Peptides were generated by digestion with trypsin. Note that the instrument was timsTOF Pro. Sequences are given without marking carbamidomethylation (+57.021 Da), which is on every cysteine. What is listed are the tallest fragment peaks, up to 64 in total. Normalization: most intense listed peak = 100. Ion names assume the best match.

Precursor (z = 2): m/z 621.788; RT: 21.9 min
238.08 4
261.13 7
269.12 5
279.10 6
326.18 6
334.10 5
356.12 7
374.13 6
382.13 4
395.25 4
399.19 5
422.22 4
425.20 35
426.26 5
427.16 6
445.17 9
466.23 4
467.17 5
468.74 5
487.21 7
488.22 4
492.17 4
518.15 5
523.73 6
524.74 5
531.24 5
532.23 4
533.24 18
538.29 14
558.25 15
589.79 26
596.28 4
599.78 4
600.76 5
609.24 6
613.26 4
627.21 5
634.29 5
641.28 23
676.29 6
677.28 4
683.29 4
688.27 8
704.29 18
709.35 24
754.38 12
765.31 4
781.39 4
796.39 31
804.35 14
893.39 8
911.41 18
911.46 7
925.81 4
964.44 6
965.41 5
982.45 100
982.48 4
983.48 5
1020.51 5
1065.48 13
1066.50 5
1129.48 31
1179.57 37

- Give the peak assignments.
  b_2 at 261.13 | internal-YD at 279.10 | internal-M(ox)AD at 334.10 | internal-DSGN at 374.13 | y_3 at 425.20 | y_4 at 538.29 | parent-CH4SO++ at 589.79 | b_7-CH4SO at 641.28 | b_7-NH3 at 688.27 | y_6 at 709.35 | b_8-CH4SO at 754.38 | y_7 at 796.39 | y_8-H2O at 893.39 | y_8 at 911.41 | y_9-H2O at 964.44 | y_9-NH3 at 965.41 | y_9 at 982.45 | y_10-CH4SO at 1065.48 | y_10 at 1129.48

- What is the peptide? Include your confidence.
  IM(ox)ADSGNIYDK
Est. probability: 99%

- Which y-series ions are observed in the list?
  y3, y4, y6, y7, y8, y9 and y10.

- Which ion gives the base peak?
  Assignment for m/z 982.45: y_9, i.e. the last 9 residues (ADSGNIYDK), charge 1+.

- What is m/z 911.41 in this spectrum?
  Peak m/z 911.41 -> y_8: the last 8 residues (DSGNIYDK), charge 1+.

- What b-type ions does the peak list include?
  b2.